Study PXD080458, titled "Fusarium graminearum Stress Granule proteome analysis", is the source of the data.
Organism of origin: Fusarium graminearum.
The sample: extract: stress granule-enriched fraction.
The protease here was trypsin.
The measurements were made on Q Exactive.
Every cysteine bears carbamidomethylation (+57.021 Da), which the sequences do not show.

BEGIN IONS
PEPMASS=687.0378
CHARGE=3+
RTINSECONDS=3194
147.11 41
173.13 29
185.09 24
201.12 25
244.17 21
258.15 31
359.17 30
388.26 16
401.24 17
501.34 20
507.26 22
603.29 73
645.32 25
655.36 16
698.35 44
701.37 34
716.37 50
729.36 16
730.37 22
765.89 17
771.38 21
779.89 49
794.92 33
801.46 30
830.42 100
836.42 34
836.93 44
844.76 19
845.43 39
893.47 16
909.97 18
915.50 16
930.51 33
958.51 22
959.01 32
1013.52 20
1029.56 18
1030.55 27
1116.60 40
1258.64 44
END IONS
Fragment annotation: 147.11 y1 +K, 388.26 y3 +LQ, 501.34 y4 +L, 801.46 y6 +HY, 401.24 y6++, 930.51 y7 +E, 1116.60 y9 +SV, 359.17 b3 +SRD, 603.29 b5 +PF, 716.37 b6 +L, 830.42 b7 +N, 1258.64 b11, 698.35 b12++ +H, 779.89 b13++ +Y, 836.42 b14++ +L, 258.15 y2-NH3, 1013.52 b9-NH3, 507.26 b9-NH3++, 771.38 b13-NH3++, 173.13 internal-LS-CO, 201.12 internal-LS
Proposed sequence: SRDPFLNLSVEHYLLQK, near certain
Modified residues: none; Calculated mass: 2058.0898 Da; Explained intensity: 63%; Cleavages seen: 11 of 16; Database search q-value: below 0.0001; Measured neutral mass: 2058.092 Da; Residues the ladder does not order: S1-D3, P4-F5, S9-V10, L15-Q16